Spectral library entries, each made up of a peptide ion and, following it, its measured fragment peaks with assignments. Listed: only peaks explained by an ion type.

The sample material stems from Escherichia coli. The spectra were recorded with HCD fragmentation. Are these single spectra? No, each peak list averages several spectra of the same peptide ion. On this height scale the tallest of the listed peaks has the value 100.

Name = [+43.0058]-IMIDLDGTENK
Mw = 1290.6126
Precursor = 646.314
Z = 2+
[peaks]
102.055 [4%] [E immonium], 104.053 [39%] [M immonium], 129.102 [100%] [a1], 130.087 [4%] [y1-NH3], 147.113 [9%] [y1],
157.097 [71%] [b1], 201.124 [10%] [internal-ID-CO], 217.137 [30%] [internal-MI-CO], 229.118 [7%] [internal-ID], 245.132 [14%] [internal-MI],
261.156 [20%] [y2], 288.139 [40%] [b2], 360.159 [16%] [internal-MID], 372.187 [6%] [y3-H2O], 390.198 [6%] [y3],
401.221 [4%] [b3], 473.236 [3%] [y4-H2O], 491.243 [4%] [y4], 530.257 [5%] [y5-H2O], 548.268 [30%] [y5],
663.294 [19%] [y6], 776.379 [22%] [y7], 873.393 [5%] [y8-H2O], 891.406 [46%] [y8], 986.477 [7%] [y9-H2O],
987.465 [3%] [y9-NH3], 1004.490 [28%] [y9], 1135.530 [17%] [y10]
Estimated confidence: almost certain, 99%